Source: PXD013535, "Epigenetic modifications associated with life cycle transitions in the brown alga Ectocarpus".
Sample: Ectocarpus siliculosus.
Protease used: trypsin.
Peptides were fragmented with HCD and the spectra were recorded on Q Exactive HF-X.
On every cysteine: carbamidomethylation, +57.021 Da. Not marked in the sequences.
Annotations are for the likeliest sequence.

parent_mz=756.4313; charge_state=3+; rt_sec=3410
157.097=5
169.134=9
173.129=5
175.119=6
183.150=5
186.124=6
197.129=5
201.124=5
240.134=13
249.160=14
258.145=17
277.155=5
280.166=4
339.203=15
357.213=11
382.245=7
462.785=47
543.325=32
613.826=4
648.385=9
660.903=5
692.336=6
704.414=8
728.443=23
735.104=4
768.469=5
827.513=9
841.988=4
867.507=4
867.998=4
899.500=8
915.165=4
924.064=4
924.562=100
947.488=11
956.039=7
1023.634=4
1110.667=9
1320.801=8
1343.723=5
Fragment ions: 924.562: y9+, 462.785: y9++, 543.325: y5+, 728.443: y7+, 258.145: b3+, 339.203: b4-H2O+, 240.134: b3-H2O+, 947.488: b9+, 357.213: b4+, 827.513: y8+, 1110.667: y11+, 169.134: internal VP-CO, 704.414: y14++, 1320.801: y13+, 899.500: y17++, 956.039: y18++, 382.245: internal PVGK, 175.119: y1+, 186.124: internal GK, 157.097: b2+, 1343.723: b13+, 197.129: internal VP, 768.469: y15++, 173.129: internal VT-CO, 660.903: y13++, 201.124: internal VT, 735.104: p-CH4SO+++, 613.826: b12-H2O++, 841.988: y16++, 1023.634: y10+
Proposed sequence: GVTVIDM[+15.9949]KSPISVPVGKPTLGR
ID confidence: firm, 99%
Mods: oxidation on M7 | Elemental formula: C100H175N27O30S | Calculated mass: 2266.2719 Da | Error: +0.1 ppm | Share of listed intensity explained: 87% | Cleavages seen: 15 of 21 | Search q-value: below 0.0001 | Source protein: ATP synthase subunit beta, chloroplastic (atpB, D1J7B4) | Precursor neutral mass: 2266.272 Da